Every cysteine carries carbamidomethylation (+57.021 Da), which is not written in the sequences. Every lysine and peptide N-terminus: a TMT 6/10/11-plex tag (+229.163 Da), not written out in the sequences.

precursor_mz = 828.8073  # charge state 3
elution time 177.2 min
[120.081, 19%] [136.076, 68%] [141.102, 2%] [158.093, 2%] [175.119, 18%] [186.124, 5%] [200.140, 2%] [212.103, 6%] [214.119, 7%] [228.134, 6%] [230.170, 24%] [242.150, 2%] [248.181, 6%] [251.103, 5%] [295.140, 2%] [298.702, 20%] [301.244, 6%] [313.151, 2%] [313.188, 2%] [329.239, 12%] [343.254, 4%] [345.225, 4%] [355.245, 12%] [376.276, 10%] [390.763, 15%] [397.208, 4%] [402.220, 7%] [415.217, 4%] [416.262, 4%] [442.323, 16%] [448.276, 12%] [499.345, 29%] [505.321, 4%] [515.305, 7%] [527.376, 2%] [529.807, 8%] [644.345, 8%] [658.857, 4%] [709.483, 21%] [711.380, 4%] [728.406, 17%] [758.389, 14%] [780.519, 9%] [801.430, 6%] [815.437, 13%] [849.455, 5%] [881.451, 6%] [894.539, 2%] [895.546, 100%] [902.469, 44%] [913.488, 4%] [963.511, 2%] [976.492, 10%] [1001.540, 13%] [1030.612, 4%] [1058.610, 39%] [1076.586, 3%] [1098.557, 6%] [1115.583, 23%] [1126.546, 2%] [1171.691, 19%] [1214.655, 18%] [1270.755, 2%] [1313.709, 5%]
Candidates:
- VLGPLADYLVVNVSSPNTAGLR [near certain, 99%]
Modifications: only the fixed ones; Molecular formula: C109[13C]4H187N28[15N]O33; Precursor mass error: +2.0 ppm; Explained intensity: 72%; Bond coverage: 17 of 21; From protein: Dihydroorotate dehydrogenase (quinone), mitochondrial (DHODH, Q02127); Residues: 200-221; Protein's organism: Homo sapiens; Observed mass: 2483.400 Da
Identified fragments:
895.546  b7
136.076  Imm-Y
902.469  y9
1058.610  b8
499.345  b3
230.170  tag ion
1115.583  y11
709.483  b5
1171.691  b9
175.119  y1
1214.655  y12
728.406  y7
442.323  b2
1001.540  y10
815.437  y8
329.239  b1
780.519  b6
214.119  VN internal
301.244  a1
1098.557  y11-NH3
212.103  PN internal
186.124  VN-CO internal
1313.709  y13
711.380  y7-NH3
1030.612  a8
345.225  y3
416.262  y4
397.208  PLAD internal
313.151  PNT internal
313.188  VVN internal
158.093  y1-NH3
1270.755  b10
295.140  PNT-H2O internal
242.150  AGL internal

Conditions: Sample source (organism): Homo sapiens. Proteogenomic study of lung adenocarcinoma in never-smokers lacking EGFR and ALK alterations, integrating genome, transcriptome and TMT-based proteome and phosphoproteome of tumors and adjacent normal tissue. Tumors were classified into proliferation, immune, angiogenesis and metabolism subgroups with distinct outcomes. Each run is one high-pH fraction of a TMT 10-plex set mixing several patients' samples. Experimental condition: material: lung tissue; clinical group: never-smoker lung adenocarcinoma without EGFR or ALK alteration; extract: tryptic peptides, high-pH reversed-phase fraction, global proteome; fraction: 2. Cleavage enzyme: trypsin. The peptide ions were fragmented by HCD; the mass spectrometer was Q Exactive.